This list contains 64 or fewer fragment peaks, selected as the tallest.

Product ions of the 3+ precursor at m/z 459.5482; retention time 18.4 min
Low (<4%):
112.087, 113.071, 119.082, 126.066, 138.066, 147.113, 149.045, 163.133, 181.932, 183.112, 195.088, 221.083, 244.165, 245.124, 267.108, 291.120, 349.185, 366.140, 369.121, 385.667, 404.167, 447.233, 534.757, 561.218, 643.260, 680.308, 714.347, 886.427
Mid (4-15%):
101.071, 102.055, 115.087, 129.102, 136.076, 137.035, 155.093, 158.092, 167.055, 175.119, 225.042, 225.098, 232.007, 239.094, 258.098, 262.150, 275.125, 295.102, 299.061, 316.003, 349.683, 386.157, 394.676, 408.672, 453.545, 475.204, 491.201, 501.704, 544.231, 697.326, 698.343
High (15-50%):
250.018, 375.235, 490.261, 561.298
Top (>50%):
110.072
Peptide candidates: {"HHEASTH(ox)ADISR": "leaning, 70%"}
Peak identities:
102.06: immonium E
110.07: immonium H
112.09: immonium R-NH3
138.07: b2²⁺
158.09: y1-NH3
175.12: y1
225.10: int. H(ox)A
245.12: y2-NH3
262.15: y2
267.11: int. HE
275.13: b2
375.24: y3
386.16: b3-H2O
404.17: b3
408.67: b7²⁺
453.55: prec-H2O³⁺
475.20: b4
490.26: y4
501.70: b9²⁺
544.23: b5-H2O
561.30: y5
697.33: y6-NH3
714.35: y6

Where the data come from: organism=Homo sapiens. Sample details: material: reconstructed human epidermis. Cleaved with trypsin. Acquisition was done on Q Exactive HF.